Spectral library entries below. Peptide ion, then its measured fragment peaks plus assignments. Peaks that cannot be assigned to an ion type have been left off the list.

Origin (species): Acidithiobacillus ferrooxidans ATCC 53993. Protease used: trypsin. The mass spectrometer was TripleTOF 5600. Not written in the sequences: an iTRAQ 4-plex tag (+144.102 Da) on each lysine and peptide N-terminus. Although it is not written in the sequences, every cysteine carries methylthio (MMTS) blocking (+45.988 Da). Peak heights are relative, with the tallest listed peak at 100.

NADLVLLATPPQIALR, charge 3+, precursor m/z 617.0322
[445.21,100] (b3),
[657.37,84] (b5),
[558.30,83] (b4),
[794.49,75] (y7),
[770.45,39] (b6),
[697.44,39] (y6),
[966.56,21] (y9),
[895.53,19] (y8),
[226.12,15] (int(PQ)),
[600.38,13] (y5),
[530.30,13] (a4),
[777.47,13] (y7-NH3),
[472.32,12] (y4),
[259.15,12] (b1),
[339.20,12] (int(PQI)),
[175.12,11] (y1),
[145.11,9] (cleaved tag),
[948.57,9] (y9-H2O),
[507.29,9] (int(PPQIA)),
[323.17,9] (int(PPQ)),
[330.18,8] (b2),
[1079.66,8] (y10),
[410.24,6] (int(PQIA)),
[583.35,6] (y5-NH3),
[349.22,5] (y6++),
[954.58,5] (b8),
[877.51,5] (y8-H2O),
[742.46,3] (a6)
Confidence in the match: 0.99

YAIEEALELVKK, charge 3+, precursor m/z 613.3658
[563.41,100] (y2),
[291.21,73] (y1),
[821.41,66] (b6),
[750.37,66] (b5),
[904.60,47] (y5),
[621.33,47] (b4),
[492.29,44] (b3),
[379.21,44] (b2),
[1838.08,42] (p),
[145.11,41] (cleaved tag),
[308.17,41] (b1),
[136.07,34] (Imm-Y),
[1017.67,28] (y6),
[443.21,22] (int(AIEE)),
[280.18,21] (a1),
[464.30,21] (a3),
[775.55,18] (y4),
[1346.79,14] (y9),
[886.59,14] (y5-H2O),
[1088.72,14] (y7),
[1217.75,14] (y8),
[722.38,13] (a5),
[1459.87,12] (y10),
[934.49,12] (b7),
[330.13,11] (int(EEA)),
[102.05,11] (Imm-E),
[662.48,9] (y3),
[372.18,8] (int(IEE)),
[351.21,8] (a2)
Confidence in the match: 0.99

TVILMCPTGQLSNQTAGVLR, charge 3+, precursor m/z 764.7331
[458.31,100] (b3),
[571.39,97] (b4),
[945.50,96] (y9),
[345.22,65] (b2),
[702.43,62] (b5),
[851.42,49] (b6),
[1058.60,47] (y10),
[430.31,35] (a3),
[616.37,33] (y6),
[515.33,31] (y5),
[175.12,29] (y1),
[858.47,29] (y8),
[744.43,27] (y7),
[727.40,22] (y7-NH3),
[928.48,20] (y9-NH3),
[444.30,19] (y4),
[1186.64,19] (y11),
[1243.68,19] (y12),
[1040.56,17] (y10-H2O),
[145.11,16] (cleaved tag),
[246.16,15] (b1),
[1169.64,15] (y11-NH3),
[271.17,12] (y2-NH3),
[712.38,11] (y14-H2O++),
[726.41,11] (y7-H2O)
Confidence in the match: 0.99